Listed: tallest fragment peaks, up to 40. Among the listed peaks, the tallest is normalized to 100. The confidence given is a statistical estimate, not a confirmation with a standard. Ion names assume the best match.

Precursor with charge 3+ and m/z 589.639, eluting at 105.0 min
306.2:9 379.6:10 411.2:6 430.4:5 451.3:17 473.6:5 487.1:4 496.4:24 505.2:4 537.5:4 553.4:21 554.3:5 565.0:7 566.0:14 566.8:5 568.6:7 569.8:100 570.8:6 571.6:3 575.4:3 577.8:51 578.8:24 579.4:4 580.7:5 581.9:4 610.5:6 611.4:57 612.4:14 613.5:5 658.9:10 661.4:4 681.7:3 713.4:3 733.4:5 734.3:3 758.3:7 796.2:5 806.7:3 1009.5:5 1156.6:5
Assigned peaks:
* 451.3 = y1 +K(tmtpro)
* 611.4 = y2 +C(cam)
* 306.2 = y2^2
* 758.3 = y3 +F
* 379.6 = y3^2
* 430.4 = y4^2 +T
* 610.5 = y7^2 +LC(cam)S
* 661.4 = b3 +(tmtpro)-ENL
* 411.2 = b4^2 +C(cam)
* 1009.5 = b6 +ST
* 505.2 = b6^2
* 1156.6 = b7 +F
* 658.9 = b8^2 +C(cam)
* 496.4 = b6-H2O^2
* 569.8 = b7-H2O^2
* 612.4 = y2 M+1
Candidate sequences:
- (tmtpro)-ENLC(cam)STFC(cam)K(tmtpro): very high
Calculated monoisotopic mass: 1765.8988 Da
Bond coverage: 7 of 8
Species: Bos taurus
Precursor neutral mass: 1765.895 Da

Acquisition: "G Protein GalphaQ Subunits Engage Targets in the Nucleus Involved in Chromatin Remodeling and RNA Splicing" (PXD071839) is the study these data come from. organism=Homo sapiens. The sample: strain: HEK293A; material: cells; extract: streptavidin pulldown of biotinylated proteins; multiplexed conditions: Galphaq(Q209L)-TurboID, Galphaq(wild type)-TurboID, TurboID-CaaX control. The digesting enzyme was trypsin. The instrument in this experiment was Orbitrap Fusion; ions were fragmented by CID. Expect fragment mass errors of up to 0.5 m/z.